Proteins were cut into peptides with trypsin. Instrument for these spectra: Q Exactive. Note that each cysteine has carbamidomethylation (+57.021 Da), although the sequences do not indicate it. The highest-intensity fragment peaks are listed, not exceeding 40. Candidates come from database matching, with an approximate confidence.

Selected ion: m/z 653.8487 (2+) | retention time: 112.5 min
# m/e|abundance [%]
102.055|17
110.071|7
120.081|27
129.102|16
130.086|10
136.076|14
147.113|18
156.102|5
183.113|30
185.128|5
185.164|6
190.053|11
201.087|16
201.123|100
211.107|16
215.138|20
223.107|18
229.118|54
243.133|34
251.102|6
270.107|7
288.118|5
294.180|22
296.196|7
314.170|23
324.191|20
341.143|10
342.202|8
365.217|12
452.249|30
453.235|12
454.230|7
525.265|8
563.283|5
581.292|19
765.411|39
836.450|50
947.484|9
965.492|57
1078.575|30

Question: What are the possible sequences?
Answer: EVIEAIAESAFK (near certain)

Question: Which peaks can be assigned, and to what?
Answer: 201.123 is a2 | 965.492 is y9 | 229.118 is b2 | 836.450 is y8 | 765.411 is y7 | 243.133 is internal IE | 452.249 is y4 | 1078.575 is y10 | 120.081 is immonium F | 314.170 is internal IEA | 294.180 is y2 | 324.191 is b3-H2O | 215.138 is internal IE-CO | 581.292 is y5 | 147.113 is y1 | 102.055 is a1 | 129.102 is y1-H2O | 211.107 is b2-H2O | 201.087 is internal EA | 453.235 is b4-H2O | 365.217 is y3 | 130.086 is y1-NH3 | 947.484 is y9-H2O | 342.202 is b3 | 270.107 is internal AES-H2O | 288.118 is internal AES | 563.283 is y5-H2O | 185.128 is internal AI

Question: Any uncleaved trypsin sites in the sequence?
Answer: None present.